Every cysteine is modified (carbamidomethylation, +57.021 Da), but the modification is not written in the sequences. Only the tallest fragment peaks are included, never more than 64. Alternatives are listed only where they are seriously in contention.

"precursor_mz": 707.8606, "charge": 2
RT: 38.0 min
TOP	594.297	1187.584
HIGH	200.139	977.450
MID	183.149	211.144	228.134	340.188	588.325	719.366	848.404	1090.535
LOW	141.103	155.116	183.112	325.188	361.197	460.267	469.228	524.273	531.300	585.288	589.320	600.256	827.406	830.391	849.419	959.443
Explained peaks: 361.197: y2 | 460.267: y3 | 531.300: y4 | 588.325: y5 | 719.366: y6 | 848.404: y7 | 977.450: y8 | 1090.535: y9 | 1187.584: y10 | 594.297: y10++ | 228.134: b2 | 325.188: b3 | 827.406: b7 | 830.391: y7-H2O | 959.443: y8-H2O | 585.288: y10-H2O++ | 200.139: a2 | 183.149: internal IP-CO | 211.144: internal IP | 340.188: internal PIE | 469.228: internal PIEE
Sequences that fit: {"NIPIEEMGAVWR": "very high, 99%"}
Mods: none
Monoisotopic mass: 1413.7075 Da
Error: -0.6 ppm
Explained intensity: 97%
Bond coverage: 9 of 11
Neutral mass: 1413.707 Da
Residues the ladder does not order: N1-I2, W11-R12

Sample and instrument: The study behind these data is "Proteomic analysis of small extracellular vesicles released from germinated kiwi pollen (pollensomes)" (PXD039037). The sample originates from Actinidia chinensis. Conditions of this sample: material: extracellular vesicles from pollen; treatment: germinated pollen; medium: germination medium (10% sucrose, boric acid, calcium nitrate). Digested with trypsin. For these measurements the instrument was TripleTOF 6600.